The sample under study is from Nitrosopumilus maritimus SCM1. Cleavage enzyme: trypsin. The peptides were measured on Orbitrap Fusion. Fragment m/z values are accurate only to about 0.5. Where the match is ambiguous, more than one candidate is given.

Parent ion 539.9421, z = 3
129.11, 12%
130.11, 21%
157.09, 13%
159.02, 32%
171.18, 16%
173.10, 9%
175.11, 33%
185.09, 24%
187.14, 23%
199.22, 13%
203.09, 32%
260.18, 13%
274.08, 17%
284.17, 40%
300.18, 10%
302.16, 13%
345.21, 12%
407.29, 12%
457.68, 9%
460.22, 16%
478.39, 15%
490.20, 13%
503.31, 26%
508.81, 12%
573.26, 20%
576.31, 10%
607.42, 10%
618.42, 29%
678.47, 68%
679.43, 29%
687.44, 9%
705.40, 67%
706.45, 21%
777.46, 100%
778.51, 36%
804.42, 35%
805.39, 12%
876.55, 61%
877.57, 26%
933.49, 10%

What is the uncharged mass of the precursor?
Mass (neutral) 1616.804 Da, computed as (m/z − 1.00728) × 3.

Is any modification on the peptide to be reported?
No modifications to list.

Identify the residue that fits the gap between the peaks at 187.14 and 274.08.
For a gap of 86.94, the match is serine (S), with residue mass 87.03.

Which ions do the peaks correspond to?
157.09 y(1)-H2O
159.02 a(2)
173.10 y(3)++
175.11 y(1)
187.14 b(2)
274.08 b(3)
345.21 y(3)
457.68 b(9)++ or y(9)-H2O++
460.22 b(5)
503.31 y(5)
573.26 b(6)
618.42 y(6)
687.44 y(7)-H2O
705.40 y(7)
706.45 y(7) isotope
804.42 y(8)
805.39 y(8) isotope

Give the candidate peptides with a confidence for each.
DASGEIIQVSDSAGIR
Match probability: 0.99

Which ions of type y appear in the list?
y1, y3, y5, y6, y7 and y8.

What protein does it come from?
Uncharacterized protein (Nmar_1201, A9A5U2), residues 969 to 984.

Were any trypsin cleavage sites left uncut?
None present.

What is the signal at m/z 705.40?
m/z 705.40: y(7), the last 7 residues (SDSAGIR), charge 1+.